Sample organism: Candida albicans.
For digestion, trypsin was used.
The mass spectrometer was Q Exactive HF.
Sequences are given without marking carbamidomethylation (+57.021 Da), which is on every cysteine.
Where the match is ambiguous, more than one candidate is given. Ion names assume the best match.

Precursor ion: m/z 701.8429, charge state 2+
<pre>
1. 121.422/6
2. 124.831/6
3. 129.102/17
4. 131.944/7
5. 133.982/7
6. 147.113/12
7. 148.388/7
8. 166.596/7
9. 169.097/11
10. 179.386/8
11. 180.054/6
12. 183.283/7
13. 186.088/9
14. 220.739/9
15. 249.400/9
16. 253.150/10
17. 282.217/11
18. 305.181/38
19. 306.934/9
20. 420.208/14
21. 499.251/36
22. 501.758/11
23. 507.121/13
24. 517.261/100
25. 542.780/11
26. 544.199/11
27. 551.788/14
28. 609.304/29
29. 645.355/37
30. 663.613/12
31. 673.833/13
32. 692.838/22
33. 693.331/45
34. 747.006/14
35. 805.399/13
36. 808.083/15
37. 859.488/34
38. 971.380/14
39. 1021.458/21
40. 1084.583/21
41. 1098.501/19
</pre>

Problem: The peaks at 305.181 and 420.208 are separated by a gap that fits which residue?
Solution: The distance between the peaks is 115.027, which fits the residue mass of asparagine (N) with deamidation, 115.027.

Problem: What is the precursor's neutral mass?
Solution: 1401.671 Da, which is the difference m/z − 1.00728 multiplied by 2.

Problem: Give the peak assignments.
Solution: 147.11 y1, 305.18 y3, 420.21 y4, 517.26 y5, 645.36 y6, 859.49 y8, 551.79 y10++, 609.30 y11++, 186.09 b3, 544.20 b6, 1098.50 b11, 129.10 y1-H2O, 499.25 y5-H2O, 542.78 y10-H2O++, 692.84 parent-H2O++, 693.33 parent-NH3++

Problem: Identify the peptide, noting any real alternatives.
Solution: GGADNETLKPN(deam)GTK, confident

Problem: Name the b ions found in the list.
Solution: b3, b6 and b11.